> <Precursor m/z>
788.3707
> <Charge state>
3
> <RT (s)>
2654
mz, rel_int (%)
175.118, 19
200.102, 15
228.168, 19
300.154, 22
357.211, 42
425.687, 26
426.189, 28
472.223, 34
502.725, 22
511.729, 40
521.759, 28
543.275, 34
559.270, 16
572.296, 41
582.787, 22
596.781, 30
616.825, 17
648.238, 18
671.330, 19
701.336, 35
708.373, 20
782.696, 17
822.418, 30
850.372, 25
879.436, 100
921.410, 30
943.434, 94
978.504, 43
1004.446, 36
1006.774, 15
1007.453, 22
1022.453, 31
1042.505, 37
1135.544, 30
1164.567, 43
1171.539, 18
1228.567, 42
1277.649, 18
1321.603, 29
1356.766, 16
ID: KVEADC[Trioxidation]RATLGEVGNAEHM[Oxidation]LR
Confidence in the match: medium, 80%
Observed mass: 2362.090 Da
Identified fragments: 175.118 = y1 | 572.296 = y4 | 701.336 = y5 | 943.434 = y8 | 472.223 = y8++ | 1042.505 = y9 | 521.759 = y9++ | 1171.539 = y10 | 1228.567 = y11 | 671.330 = y12++ | 228.168 = b2 | 357.211 = b3 | 543.275 = b5 | 850.372 = b7 | 425.687 = b7++ | 921.410 = b8 | 1022.453 = b9 | 511.729 = b9++ | 1135.544 = b10 | 596.781 = b11++ | 1321.603 = b12 | 708.373 = y6-CH4SO | 822.418 = y7-CH4SO | 879.436 = y8-CH4SO | 978.504 = y9-CH4SO | 1164.567 = y11-CH4SO | 1277.649 = y12-CH4SO | 1004.446 = b9-H2O | 502.725 = b9-H2O++ | 559.270 = b10-H2O++ | 782.696 = p-NH3+++ | 300.154 = int(VEA) | 426.189 = b7++ iso1

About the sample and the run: Protease: trypsin. Spectra were recorded on Orbitrap Fusion Lumos using HCD fragmentation.